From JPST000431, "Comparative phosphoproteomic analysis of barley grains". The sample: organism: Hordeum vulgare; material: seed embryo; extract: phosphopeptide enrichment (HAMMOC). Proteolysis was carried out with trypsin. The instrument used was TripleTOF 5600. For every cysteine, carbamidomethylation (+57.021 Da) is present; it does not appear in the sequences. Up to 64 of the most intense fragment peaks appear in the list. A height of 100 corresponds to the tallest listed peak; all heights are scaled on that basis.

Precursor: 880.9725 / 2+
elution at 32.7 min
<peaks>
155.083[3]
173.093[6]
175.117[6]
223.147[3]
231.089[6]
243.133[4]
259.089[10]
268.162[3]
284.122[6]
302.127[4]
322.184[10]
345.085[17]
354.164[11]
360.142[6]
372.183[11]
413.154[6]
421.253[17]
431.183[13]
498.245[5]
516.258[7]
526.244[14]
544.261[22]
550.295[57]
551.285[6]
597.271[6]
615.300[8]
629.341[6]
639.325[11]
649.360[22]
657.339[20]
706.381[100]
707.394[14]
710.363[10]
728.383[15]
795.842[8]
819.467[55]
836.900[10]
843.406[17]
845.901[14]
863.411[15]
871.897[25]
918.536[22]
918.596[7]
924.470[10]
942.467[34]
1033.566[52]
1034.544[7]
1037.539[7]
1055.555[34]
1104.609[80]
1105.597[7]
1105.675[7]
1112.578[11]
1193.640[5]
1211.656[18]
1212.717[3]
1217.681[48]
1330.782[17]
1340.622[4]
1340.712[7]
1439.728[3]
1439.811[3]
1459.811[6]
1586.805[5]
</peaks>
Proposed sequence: ATEELIADVLGVEVFR
Est. probability: 99%
Chemical formula: C79H129N19O26 | Explained intensity: 76% | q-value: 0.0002 | Measured neutral mass: 1759.930 Da
Peak annotations: y6 = 706.381, y10 = 1104.609, y4 = 550.295, y7 = 819.467, y9 = 1033.566, y11 = 1217.681, b10 = 1055.555, b9 = 942.467, b5 = 544.261, y5 = 649.360, y8 = 918.536, b6 = 657.339, b12 = 1211.656, b8 = 843.406, y3 = 421.253, y12 = 1330.782, b7 = 728.383, b5-H2O = 526.244, b4 = 431.183, b6-H2O = 639.325, b11 = 1112.578, b9-H2O = 924.470, y2 = 322.184, b7-H2O = 710.363, b10-H2O = 1037.539, b13 = 1340.712, y13 = 1459.811, b2 = 173.093, y1 = 175.117, b3-H2O = 284.122, b12-H2O = 1193.640, b15 = 1586.805, int(EL) = 243.133, b2-H2O = 155.083, b14 = 1439.728